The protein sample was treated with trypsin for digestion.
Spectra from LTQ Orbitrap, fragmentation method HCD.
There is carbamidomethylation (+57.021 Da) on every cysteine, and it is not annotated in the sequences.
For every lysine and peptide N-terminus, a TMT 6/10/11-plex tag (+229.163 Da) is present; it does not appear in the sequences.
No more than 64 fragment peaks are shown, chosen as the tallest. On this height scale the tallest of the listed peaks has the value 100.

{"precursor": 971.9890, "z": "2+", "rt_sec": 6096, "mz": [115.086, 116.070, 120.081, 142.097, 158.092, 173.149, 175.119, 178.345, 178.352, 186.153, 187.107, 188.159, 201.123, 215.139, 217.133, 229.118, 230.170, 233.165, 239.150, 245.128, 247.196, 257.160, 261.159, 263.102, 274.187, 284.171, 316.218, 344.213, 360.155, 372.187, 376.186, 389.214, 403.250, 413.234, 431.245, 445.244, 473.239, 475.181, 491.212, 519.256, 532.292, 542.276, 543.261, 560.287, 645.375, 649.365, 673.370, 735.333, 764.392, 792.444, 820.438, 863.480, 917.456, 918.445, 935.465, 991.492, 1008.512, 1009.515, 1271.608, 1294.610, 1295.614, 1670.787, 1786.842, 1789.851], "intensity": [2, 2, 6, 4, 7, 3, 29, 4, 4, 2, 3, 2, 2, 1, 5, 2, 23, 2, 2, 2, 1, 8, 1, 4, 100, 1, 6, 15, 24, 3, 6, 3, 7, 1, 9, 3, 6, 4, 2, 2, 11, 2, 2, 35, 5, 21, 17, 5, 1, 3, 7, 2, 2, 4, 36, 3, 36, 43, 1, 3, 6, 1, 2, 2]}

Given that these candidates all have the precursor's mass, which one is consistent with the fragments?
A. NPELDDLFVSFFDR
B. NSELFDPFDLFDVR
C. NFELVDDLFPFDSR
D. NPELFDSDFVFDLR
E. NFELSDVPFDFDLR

Best fit: B

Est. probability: 99%
Fragment assignments: 120.081 (imm(F)); 158.092 (y1-17); 175.119 (y1); 201.123 (internal-DL-28); 217.133 (internal-PF-28); 229.118 (internal-DL); 230.170 (whole tag); 233.165 (internal-LF-28); 245.128 (internal-PF); 257.160 (y2-17); 261.159 (internal-LF); 263.102 (internal-FD); 274.187 (y2); 316.218 (a1); 344.213 (b1); 360.155 (internal-FDP); 372.187 (y3-17); 376.186 (internal-LFD); 389.214 (y3); 403.250 (a2); 413.234 (b2-18); 431.245 (b2); 473.239 (internal-LFDP); 475.181 (internal-DPFD); 491.212 (internal-DLFD); 519.256 (y4-17); 532.292 (a3); 542.276 (b3-18); 543.261 (b3-17); 560.287 (b3); 645.375 (a4); 649.365 (y5); 673.370 (b4); 735.333 (internal-PFDLFD); 764.392 (y6); 792.444 (a5); 820.438 (b5); 917.456 (b6-18); 918.445 (b6-17); 935.465 (b6); 991.492 (y8-17); 1008.512 (y8); 1009.515 (y8 iso1); 1294.610 (b9)